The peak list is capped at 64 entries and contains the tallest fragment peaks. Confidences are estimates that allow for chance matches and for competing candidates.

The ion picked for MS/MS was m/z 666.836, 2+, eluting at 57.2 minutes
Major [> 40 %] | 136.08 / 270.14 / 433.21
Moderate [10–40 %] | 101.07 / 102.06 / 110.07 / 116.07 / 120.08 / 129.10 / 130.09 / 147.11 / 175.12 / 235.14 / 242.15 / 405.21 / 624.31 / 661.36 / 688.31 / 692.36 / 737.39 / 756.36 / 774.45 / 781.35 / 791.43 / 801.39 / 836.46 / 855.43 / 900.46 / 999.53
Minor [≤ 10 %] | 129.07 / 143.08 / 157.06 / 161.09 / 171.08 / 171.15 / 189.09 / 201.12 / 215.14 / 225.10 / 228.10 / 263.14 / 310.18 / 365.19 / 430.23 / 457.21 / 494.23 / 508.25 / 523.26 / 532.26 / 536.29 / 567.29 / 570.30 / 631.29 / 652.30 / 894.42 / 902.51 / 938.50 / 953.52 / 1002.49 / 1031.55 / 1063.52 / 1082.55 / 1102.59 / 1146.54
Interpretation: (fo)-QLYVLGHEAM(ox)K
Assignment confidence: 0.90
PTMs: formylation on the N-terminus and oxidation on M10
Chemical formula: C59H93N15O18S
Monoisotopic mass: 1331.6544 Da
Intensity explained: 63%
Cleavages seen: 9 of 10
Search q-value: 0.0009
Source protein: Ubiquitin-like modifier-activating enzyme 1 (UBA1, P22314)
Position in protein: 58-68
Organism: Homo sapiens
Neutral mass: 1331.657 Da
Fragment annotation: 101.07 = imm(Q); 102.06 = imm(E); 110.07 = imm(H); 129.07 = a_1; 129.10 = y_1-H2O; 130.09 = y_1-NH3; 136.08 = imm(Y); 147.11 = y_1; 157.06 = b_1; 235.14 = int. YV-CO; 242.15 = a_2; 263.14 = int. YV; 270.14 = b_2; 365.19 = y_3; 405.21 = a_3; 430.23 = y_4-CH4SO; 433.21 = b_3; 494.23 = y_4; 523.26 = y_9-H2O(2+); 532.26 = y_9(2+); 567.29 = y_5-CH4SO; 624.31 = y_6-CH4SO; 631.29 = y_5; 688.31 = y_6; 737.39 = y_7-CH4SO; 801.39 = y_7; 836.46 = y_8-CH4SO; 900.46 = y_8; 999.53 = y_9-CH4SO; 1063.52 = y_9

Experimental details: Sample from Homo sapiens. Conditions of this sample: strain: VCaP; material: prostate cancer cell line. The proteins were cleaved with trypsin. Fragment spectra were generated by HCD and measured on Q Exactive Plus.